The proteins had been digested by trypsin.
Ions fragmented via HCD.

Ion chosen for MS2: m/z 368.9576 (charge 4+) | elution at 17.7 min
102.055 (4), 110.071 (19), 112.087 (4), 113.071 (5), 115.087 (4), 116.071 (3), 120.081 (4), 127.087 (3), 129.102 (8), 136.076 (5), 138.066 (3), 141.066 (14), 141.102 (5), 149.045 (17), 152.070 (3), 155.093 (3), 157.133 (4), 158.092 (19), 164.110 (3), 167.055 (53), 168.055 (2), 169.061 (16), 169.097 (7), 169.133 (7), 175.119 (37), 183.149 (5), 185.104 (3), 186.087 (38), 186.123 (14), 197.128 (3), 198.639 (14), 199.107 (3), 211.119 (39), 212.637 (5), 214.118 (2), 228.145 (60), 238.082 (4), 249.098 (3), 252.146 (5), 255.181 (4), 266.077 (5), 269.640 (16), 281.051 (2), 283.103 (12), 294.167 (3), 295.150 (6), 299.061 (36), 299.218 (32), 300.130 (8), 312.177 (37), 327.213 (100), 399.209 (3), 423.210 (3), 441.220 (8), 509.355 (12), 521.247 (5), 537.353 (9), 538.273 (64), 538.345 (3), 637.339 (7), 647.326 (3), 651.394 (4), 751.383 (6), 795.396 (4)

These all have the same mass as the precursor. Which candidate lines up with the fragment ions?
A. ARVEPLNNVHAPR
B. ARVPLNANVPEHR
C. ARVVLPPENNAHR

B, that is, ARVPLNANVPEHR.

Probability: 99%
Ion assignments: [(175.119, "y1"), (312.177, "y2"), (441.220, "y3"), (538.273, "y4"), (269.640, "y4^2"), (637.339, "y5"), (751.383, "y6"), (228.145, "b2"), (327.213, "b3"), (164.110, "b3^2"), (212.637, "b4^2"), (537.353, "b5"), (651.394, "b6"), (158.092, "y1-17"), (294.167, "y2-18"), (295.150, "y2-17"), (423.210, "y3-18"), (521.247, "y4-17"), (211.119, "b2-17"), (299.218, "a3"), (509.355, "a5"), (169.133, "VP-28 internal"), (186.087, "NA internal"), (186.123, "NV-28 internal"), (197.128, "VP internal"), (214.118, "NV internal"), (300.130, "NAN internal"), (102.055, "imm E"), (110.071, "imm H"), (112.087, "imm R-17")]